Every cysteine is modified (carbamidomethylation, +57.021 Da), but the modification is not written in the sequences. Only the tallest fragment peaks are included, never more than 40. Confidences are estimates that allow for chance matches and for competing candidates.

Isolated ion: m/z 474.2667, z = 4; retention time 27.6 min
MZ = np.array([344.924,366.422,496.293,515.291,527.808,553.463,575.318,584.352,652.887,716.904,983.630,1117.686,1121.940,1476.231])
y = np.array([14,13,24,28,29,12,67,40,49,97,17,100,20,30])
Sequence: AVYQQHLSNRPVNVLR
Estimated confidence: 90%
Modifications: none; Chemical formula: C83H136N28O23; Calculated monoisotopic mass: 1893.0333 Da; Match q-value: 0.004; Termini: one end was not made by the enzyme
Assigned peaks: [(527.808, "y9(2+)"), (575.318, "y14(3+)"), (584.352, "y10(2+)"), (652.887, "y11(2+)"), (716.904, "y12(2+)")]

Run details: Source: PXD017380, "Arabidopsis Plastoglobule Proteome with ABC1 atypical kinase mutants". Organism(s): Arabidopsis thaliana. Recorded for this sample: strain: Col-0; time: 2.5 weeks growth; medium: soil, 16 hour photoperiod. Proteins were cut into peptides with trypsin. Instrument: Q Exactive.